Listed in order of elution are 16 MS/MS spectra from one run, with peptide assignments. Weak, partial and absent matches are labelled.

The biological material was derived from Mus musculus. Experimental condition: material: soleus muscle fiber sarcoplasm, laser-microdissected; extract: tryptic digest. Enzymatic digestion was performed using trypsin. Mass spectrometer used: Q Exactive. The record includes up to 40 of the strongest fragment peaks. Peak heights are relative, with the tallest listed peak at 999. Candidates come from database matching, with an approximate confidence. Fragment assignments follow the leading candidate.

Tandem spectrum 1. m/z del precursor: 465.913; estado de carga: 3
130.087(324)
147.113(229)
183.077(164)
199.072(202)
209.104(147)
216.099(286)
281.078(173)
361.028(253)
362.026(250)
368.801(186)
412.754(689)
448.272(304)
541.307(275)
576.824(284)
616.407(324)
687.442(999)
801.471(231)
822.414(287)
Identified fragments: y1 = 147.113, y5 = 616.407, y6 = 687.442, y7++ = 412.754, y8++ = 448.272, y10++ = 541.307, y11++ = 576.824, y1-NH3 = 130.087, a2 = 216.099, int AH = 209.104
Proposed sequence: NEAGEAHASIK[Formyl]IK
Confidence: 0.45
Other possibilities: NEAGEAHASIKIK[Formyl] (confidence 0.35); NEAGEAHAS[Formyl]IKIK (confidence 0.10)

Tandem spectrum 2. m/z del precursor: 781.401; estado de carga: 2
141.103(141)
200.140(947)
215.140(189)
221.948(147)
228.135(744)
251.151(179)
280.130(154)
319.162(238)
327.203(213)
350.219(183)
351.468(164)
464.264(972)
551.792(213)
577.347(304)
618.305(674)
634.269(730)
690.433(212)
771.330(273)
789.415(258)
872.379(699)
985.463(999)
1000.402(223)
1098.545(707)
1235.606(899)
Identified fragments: y2 = 319.162, y5 = 634.269, y6 = 771.330, y7 = 872.379, y8 = 985.463, y9 = 1098.545, y10 = 1235.606, y10++ = 618.305, b2 = 228.135, b3 = 327.203, b4 = 464.264, b5 = 577.347, b6 = 690.433, a2 = 200.140, int IT = 215.140, int HI = 251.151, int LVH = 350.219
Proposed sequence: NLVHIITHGEEK[Carbamidomethyl]D
Confidence: 0.45
Other possibilities: NLVHIITHGEEKD[Carbamidomethyl] (confidence 0.25); other (confidence 0.30)

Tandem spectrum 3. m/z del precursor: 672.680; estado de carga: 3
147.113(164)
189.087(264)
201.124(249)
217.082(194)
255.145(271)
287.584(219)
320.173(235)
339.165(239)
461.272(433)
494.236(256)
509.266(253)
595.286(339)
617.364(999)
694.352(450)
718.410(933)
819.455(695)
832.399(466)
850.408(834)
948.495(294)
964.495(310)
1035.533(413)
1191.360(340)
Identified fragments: y1 = 147.113, y4 = 461.272, y5 = 617.364, y6 = 718.410, y7 = 819.455, y8 = 948.495, y9 = 1035.533, b2 = 201.124, b5 = 595.286, b6 = 694.352, y9-H2O++ = 509.266, b3-H2O = 320.173, b6-NH3++ = 339.165, b8-H2O = 850.408, int SE-CO = 189.087, int SE = 217.082, int HEQV = 494.236
Proposed sequence: SIHEQVSSISETTK[Formyl]SVQK
Confidence: 0.90
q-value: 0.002

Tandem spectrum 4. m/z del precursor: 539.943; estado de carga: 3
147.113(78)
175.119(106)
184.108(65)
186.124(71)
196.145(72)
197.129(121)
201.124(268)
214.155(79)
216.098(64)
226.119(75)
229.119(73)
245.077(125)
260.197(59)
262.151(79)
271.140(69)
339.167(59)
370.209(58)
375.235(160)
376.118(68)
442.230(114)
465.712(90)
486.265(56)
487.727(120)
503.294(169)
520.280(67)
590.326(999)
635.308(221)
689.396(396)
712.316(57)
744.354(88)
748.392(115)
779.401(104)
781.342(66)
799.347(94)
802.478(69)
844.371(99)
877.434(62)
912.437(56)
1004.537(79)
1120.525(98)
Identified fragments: y1 = 147.113, y2 = 260.197, y4 = 520.280, y5 = 635.308, y6 = 748.392, y7 = 877.434, y9 = 1120.525, b2 = 271.140, b3 = 370.209
Proposed sequence: [Carbamidomethyl]-VNVKNEEIDEMIK
Confidence: 0.70
Other possibilities: other (confidence 0.30)

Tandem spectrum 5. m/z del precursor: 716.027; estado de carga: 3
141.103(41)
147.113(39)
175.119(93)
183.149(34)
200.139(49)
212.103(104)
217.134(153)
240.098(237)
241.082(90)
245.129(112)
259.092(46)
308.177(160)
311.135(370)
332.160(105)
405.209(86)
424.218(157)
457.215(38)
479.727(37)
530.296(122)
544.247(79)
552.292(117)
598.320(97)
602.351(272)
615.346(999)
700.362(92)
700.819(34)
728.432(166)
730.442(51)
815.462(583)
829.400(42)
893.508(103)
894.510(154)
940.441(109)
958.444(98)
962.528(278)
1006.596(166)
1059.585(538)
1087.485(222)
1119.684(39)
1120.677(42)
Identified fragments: y1 = 175.119, y3 = 405.209, y5 = 615.346, y5++ = 308.177, y6 = 728.432, y7 = 815.462, y8 = 962.528, y9 = 1059.585, y9++ = 530.296, b6 = 700.362, b7 = 829.400, b8 = 958.444, b8++ = 479.727, b9 = 1087.485, b9++ = 544.247, y5-NH3 = 598.320, b8-H2O = 940.441, b12-H2O++ = 700.819, int PF-CO = 217.134, int EE-H2O = 241.082, int PF = 245.129, int EE = 259.092, int PFS = 332.160
Proposed sequence: [Carbamidomethyl]-KKGEAEEEEPFSLPLTER
Confidence: 0.55
Other possibilities: other (confidence 0.45)

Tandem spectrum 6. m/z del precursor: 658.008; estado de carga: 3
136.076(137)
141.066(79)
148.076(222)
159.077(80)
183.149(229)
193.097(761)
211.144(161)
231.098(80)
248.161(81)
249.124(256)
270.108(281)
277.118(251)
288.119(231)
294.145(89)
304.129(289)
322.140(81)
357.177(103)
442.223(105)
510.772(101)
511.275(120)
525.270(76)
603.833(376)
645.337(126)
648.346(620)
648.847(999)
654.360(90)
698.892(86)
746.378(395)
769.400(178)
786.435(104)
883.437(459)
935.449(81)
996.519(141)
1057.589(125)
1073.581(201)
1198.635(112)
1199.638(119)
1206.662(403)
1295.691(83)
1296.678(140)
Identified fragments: y6 = 645.337, y7 = 746.378, y8 = 883.437, y8++ = 442.223, y9 = 996.519, y11 = 1206.662, y11++ = 603.833, y12++ = 654.360, y14++ = 769.400, b2 = 322.140, b2-H2O = 304.129, a1 = 193.097, a2 = 294.145, int PL-CO = 183.149, int PL = 211.144, int TE = 231.098, imm. Y = 136.076
Proposed sequence: [Carbamidomethyl]-YTLTETPLLHTAQEAAR
Confidence: 0.70
Other possibilities: other (confidence 0.30)

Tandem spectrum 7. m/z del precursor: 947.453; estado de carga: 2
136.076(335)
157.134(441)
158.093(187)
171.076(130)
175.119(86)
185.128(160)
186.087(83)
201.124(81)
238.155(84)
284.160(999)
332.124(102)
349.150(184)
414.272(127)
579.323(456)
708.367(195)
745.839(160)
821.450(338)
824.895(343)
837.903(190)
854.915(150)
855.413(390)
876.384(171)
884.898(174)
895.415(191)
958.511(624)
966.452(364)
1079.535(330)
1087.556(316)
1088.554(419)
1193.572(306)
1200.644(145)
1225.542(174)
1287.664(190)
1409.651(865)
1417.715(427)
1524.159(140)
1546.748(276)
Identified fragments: y1 = 175.119, y4 = 579.323, y5 = 708.367, y6 = 821.450, y7 = 958.511, y8 = 1087.556, y9 = 1200.644, y10 = 1287.664, y13++ = 854.915, b2 = 186.087, b3 = 349.150, b3-NH3 = 332.124, a2 = 158.093, imm. Y = 136.076, y8 iso1 = 1088.554
Proposed sequence: NAYEESLEHLETFK[Formyl]R
Confidence: 0.80
Other possibilities: NAYEESLEHLET[Formyl]FKR (confidence 0.05)

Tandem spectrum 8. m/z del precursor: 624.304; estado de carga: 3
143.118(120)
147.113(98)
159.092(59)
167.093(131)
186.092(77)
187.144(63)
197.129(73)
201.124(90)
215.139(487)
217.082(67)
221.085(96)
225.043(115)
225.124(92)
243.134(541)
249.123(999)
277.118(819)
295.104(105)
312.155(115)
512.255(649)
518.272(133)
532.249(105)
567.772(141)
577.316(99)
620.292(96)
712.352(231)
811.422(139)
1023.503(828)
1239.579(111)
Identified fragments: y1 = 147.113, y4 = 518.272, y5 = 712.352, y6 = 811.422, y8 = 1023.503, y8++ = 512.255, y10 = 1239.579, y10++ = 620.292, b2 = 277.118, y9-H2O++ = 567.772, a2 = 249.123, int LS = 201.124, int EI-CO = 215.139, int SE = 217.082, int EI-H2O = 225.124, int EI = 243.134, int PDV = 312.155, imm. W = 159.092
Proposed sequence: FEIELSEPDVH[Carbamidomethyl]GQWK
Confidence: 0.75
Other possibilities: other (confidence 0.25)

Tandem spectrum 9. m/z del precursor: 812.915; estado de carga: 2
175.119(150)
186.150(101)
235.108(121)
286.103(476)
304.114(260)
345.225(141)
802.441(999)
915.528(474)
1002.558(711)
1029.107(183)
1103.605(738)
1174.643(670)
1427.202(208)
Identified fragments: y1 = 175.119, y3 = 345.225, y7 = 802.441, y8 = 915.528, y9 = 1002.558, y10 = 1103.605, y11 = 1174.643, b3 = 304.114, b3-H2O = 286.103
Proposed sequence: STDFATSLSVK[Formyl]DAVR
Confidence: 0.80
Other possibilities: STDFATSLS[Formyl]VKDAVR (confidence 0.10)

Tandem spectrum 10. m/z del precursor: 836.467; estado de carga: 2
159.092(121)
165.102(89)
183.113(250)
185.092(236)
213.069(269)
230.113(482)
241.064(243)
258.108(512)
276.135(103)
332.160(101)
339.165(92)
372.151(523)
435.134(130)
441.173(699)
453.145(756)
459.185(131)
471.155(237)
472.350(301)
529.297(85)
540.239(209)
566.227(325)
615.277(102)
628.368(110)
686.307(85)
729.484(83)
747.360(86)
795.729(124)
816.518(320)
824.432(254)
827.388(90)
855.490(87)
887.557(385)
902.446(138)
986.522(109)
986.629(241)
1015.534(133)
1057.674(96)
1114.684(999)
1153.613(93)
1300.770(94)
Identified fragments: y4 = 472.350, y7 = 729.484, y8 = 816.518, y9 = 887.557, y10 = 986.629, y11 = 1057.674, y12 = 1114.684, y14 = 1300.770, b2 = 258.108, b3 = 372.151, b4 = 459.185, b6 = 615.277, b7 = 686.307, b4-H2O = 441.173, b5-H2O = 540.239, a2 = 230.113
Proposed sequence: [Carbamidomethyl]-AENSVGAVASSAVLVIK
Confidence: 0.70
Other possibilities: other (confidence 0.30)

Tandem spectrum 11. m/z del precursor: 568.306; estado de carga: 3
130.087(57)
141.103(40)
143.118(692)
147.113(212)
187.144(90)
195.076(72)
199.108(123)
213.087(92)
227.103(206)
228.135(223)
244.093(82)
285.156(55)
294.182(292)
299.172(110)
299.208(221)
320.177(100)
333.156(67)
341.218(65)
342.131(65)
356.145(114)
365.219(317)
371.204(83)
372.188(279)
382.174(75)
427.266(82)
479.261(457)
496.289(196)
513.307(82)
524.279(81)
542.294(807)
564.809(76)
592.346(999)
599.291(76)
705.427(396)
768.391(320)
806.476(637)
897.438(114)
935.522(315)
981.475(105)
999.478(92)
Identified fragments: y1 = 147.113, y2 = 294.182, y3 = 365.219, y4 = 479.261, y5 = 592.346, y6 = 705.427, y7 = 806.476, y8 = 935.522, b2 = 299.208, b4 = 427.266, b5 = 542.294, b6++ = 320.177, b7 = 768.391, b8 = 897.438, y1-NH3 = 130.087, b2-H2O++ = 141.103, b5-H2O = 524.279, a1 = 143.118, int PE-CO = 199.108, int DP = 213.087, int PE = 227.103, int LN = 228.135, int GAD = 244.093, int LNA = 299.172, int NAF = 333.156, int ILN = 341.218, int DPE = 342.131, int PEE = 356.145, int KGAD = 372.188
Proposed sequence: [Carbamidomethyl]-LKGADPEETILNAFK
Confidence: 0.65
Other possibilities: LK[Carbamidomethyl]GADPEETILNAFK (confidence 0.10); other (confidence 0.25)

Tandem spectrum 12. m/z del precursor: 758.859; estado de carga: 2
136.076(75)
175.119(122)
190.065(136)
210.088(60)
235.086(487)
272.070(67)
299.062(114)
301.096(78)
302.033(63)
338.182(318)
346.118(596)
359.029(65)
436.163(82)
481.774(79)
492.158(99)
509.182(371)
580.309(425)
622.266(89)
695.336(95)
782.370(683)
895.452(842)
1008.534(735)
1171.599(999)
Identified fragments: y1 = 175.119, y2 = 338.182, y4 = 580.309, y5 = 695.336, y6 = 782.370, y7 = 895.452, y8 = 1008.534, y9 = 1171.599, b2 = 346.118, b3 = 509.182, b4 = 622.266, b3-NH3 = 492.158, a1 = 190.065, imm. Y = 136.076
Proposed sequence: [Carbamidomethyl]-C[Carbamidomethyl]QYILSDLEYR
Confidence: 0.70
Other possibilities: other (confidence 0.30)

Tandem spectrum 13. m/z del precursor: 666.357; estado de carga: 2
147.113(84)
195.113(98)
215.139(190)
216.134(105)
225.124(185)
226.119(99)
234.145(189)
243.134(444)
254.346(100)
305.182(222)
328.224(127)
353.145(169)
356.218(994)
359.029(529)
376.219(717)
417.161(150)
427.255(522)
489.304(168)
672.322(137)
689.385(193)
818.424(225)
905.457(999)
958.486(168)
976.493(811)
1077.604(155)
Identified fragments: y1 = 147.113, y2 = 234.145, y3 = 305.182, y4 = 376.219, y5 = 489.304, y7 = 689.385, y8 = 818.424, y9 = 905.457, y10 = 976.493, b2 = 243.134, b3 = 356.218, b4 = 427.255, y2-H2O = 216.134, y10-H2O = 958.486, b2-H2O = 225.124, a2 = 215.139, a3 = 328.224, int ASEE = 417.161
Proposed sequence: [Formyl]-TLLASEEAIAASK
Confidence: 0.90
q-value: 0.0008

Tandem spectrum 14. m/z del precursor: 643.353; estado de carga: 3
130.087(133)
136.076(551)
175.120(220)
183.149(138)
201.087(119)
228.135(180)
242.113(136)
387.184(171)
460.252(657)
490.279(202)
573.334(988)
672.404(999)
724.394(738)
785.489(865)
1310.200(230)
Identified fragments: y1 = 175.120, y3 = 460.252, y4 = 573.334, y5 = 672.404, y6 = 785.489, b2 = 201.087, int VGA = 228.135
Proposed sequence: AENSVGAVASSAVLVIK[Formyl]ER
Confidence: 0.40
Other possibilities: other (confidence 0.60)

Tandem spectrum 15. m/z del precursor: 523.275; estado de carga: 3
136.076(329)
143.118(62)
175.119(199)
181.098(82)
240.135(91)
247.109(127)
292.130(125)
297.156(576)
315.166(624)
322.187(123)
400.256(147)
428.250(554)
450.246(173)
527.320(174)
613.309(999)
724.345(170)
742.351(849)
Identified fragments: y1 = 175.119, y2 = 322.187, y3 = 450.246, y4 = 613.309, y5 = 742.351, b3 = 315.166, b4 = 428.250, b5 = 527.320, y5-H2O = 724.345, b2-H2O = 240.135, b3-H2O = 297.156, a4 = 400.256, int YQ = 292.130, imm. Y = 136.076
Proposed sequence: [Carbamidomethyl]-VTGLVEGLEYQFR
Confidence: 0.75
Other possibilities: other (confidence 0.25)

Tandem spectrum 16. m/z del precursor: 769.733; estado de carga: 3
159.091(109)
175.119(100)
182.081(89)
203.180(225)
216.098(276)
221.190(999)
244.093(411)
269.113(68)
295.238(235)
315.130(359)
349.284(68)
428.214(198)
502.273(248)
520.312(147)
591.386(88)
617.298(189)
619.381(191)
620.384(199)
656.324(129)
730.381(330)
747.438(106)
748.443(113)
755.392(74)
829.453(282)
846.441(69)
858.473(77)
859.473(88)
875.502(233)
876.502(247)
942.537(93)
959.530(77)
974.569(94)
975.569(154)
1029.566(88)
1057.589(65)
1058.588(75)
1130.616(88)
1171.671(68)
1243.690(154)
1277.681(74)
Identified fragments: y1 = 175.119, y4 = 502.273, y5 = 617.298, y6 = 730.381, y7 = 829.453, y8 = 942.537, y9 = 1029.566, y10 = 1130.616, y11 = 1277.681, b2 = 244.093, b3 = 315.130, b4 = 428.214, b6 = 656.324, b7 = 755.392, a2 = 216.098
Proposed sequence: [Carbamidomethyl]-DAAIIDVTSSFTSLVLDNVNR
Confidence: 0.75
Other possibilities: other (confidence 0.25)